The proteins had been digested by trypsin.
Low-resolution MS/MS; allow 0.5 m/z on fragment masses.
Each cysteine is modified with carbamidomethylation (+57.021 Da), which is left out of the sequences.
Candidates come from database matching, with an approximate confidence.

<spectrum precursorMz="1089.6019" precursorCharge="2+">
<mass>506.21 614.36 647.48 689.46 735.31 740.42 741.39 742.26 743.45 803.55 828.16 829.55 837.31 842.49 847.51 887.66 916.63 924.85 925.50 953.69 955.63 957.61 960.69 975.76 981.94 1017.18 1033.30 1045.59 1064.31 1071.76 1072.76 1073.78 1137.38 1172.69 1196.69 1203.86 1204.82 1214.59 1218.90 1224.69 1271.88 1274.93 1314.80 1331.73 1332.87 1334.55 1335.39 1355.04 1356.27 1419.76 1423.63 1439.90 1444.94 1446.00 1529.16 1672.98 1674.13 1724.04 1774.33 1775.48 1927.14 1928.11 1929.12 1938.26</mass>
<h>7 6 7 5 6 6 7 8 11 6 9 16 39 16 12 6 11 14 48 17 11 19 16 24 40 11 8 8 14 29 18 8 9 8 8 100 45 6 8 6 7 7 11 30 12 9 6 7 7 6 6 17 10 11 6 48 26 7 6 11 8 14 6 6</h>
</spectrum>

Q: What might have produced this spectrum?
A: IQYTPMLQPITIEGELVPK[+8.0142]
Chance of being right: 99%

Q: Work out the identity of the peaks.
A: 506.21 (b4); 828.16 (y15-H2O^2); 829.55 (b7-H2O); 837.31 (y15^2); 847.51 (b7); 887.66 (y16^2); 957.61 (b8-H2O); 975.76 (b8); 1033.30 (y18^2); 1203.86 (y11); 1204.82 (y11+i); 1314.80 (y12-NH3); 1331.73 (y12); 1332.87 (y12+i); 1444.94 (y13); 1446.00 (y13+i); 1672.98 (y15); 1674.13 (y15+i); 1774.33 (y16); 1927.14 (b17)

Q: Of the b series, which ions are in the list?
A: b4, b7, b8 and b17.

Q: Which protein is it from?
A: 3-phosphoshikimate 1-carboxyvinyltransferase (aroA, A6QH15), residues 296 to 314.

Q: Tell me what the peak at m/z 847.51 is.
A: The signal at m/z 847.51 is annotated b7: the first 7 residues (IQYTPML), charge 1+.

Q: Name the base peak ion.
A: The ion y11 gives the peak at m/z 1203.86; it corresponds to the last 11 residues (PITIEGELVPK), charge 1+.